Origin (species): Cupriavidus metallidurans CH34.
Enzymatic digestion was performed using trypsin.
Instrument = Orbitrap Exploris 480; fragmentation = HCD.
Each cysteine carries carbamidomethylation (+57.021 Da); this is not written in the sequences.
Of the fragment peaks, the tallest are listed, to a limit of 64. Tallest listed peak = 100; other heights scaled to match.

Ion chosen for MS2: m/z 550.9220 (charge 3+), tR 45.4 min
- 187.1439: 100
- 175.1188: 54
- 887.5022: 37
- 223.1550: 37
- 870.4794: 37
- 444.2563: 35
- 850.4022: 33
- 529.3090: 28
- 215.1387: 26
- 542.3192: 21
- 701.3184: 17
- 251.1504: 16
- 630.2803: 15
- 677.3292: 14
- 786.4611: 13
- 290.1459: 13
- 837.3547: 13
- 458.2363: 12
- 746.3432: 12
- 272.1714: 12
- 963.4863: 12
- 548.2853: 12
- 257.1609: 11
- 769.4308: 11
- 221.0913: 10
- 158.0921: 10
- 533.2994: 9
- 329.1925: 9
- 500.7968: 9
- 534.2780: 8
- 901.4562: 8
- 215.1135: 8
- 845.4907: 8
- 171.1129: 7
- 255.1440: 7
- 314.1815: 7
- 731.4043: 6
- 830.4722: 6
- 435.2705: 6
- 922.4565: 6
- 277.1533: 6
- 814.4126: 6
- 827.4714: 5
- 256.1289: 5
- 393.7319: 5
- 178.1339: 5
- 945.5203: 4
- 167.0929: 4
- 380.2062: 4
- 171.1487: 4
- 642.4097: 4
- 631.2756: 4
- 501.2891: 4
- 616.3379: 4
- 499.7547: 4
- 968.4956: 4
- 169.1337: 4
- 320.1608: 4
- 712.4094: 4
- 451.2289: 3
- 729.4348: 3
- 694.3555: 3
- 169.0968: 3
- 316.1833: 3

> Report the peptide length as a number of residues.
14 residues long.

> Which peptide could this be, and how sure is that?
RYIDECLAGDEGPR (confident, 99%)

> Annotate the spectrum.
y1-NH3 at 158.0921, y1 at 175.1188, y2-NH3 at 255.1440, y2 at 272.1714, y3 at 329.1925, y4 at 458.2363, b4 at 548.2853, y6 at 630.2803, b5 at 677.3292, y7 at 701.3184, y8 at 814.4126, b6 at 837.3547

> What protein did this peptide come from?
Fructose-1,6-bisphosphatase class 1 1 (fbp1, Q1LQ15), residues 221 to 234.

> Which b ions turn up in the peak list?
b4, b5 and b6.

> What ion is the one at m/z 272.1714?
m/z 272.1714 represents y2, namely the last 2 residues (PR), charge 1+.